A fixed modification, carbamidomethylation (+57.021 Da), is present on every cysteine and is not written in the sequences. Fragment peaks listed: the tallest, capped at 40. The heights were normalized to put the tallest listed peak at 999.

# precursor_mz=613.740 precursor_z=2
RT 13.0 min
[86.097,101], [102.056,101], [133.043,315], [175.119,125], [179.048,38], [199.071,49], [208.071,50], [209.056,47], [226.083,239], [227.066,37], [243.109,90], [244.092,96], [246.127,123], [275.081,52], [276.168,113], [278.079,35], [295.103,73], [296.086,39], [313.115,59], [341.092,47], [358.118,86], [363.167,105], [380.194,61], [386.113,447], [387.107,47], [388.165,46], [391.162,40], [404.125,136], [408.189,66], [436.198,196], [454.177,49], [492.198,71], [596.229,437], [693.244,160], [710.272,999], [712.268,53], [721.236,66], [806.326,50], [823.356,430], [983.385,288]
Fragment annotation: imm L/I (86.10), a1 (102.06), imm C(cam) (133.04), y1 (175.12), b2-18 (226.08), b2-17 (227.07), b2 (244.09), internal-NC (275.08), y2 (276.17), b3-18 (386.11), internal-NCL (388.17), b3 (404.13), y3 (436.20), y7(2+) (492.20), y4 (596.23), y5-17 (693.24), y5 (710.27), y6-17 (806.33), y6 (823.36), y7 (983.39)
Proposed peptide: ENCLNCCTR [very high]
Monoisotopic mass: 1225.4638 Da
Explained intensity: 78%
Taxon: Nezara viridula
Order taken from the database: E1-N2

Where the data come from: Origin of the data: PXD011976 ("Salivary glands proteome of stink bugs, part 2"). The sample under study is from Nezara viridula. Sample details: material: salivary glands; sex and stage: mature female; extract: soluble protein extract, trypsin digest. Peptides were generated by digestion with trypsin. The spectra were recorded on Q Exactive Plus.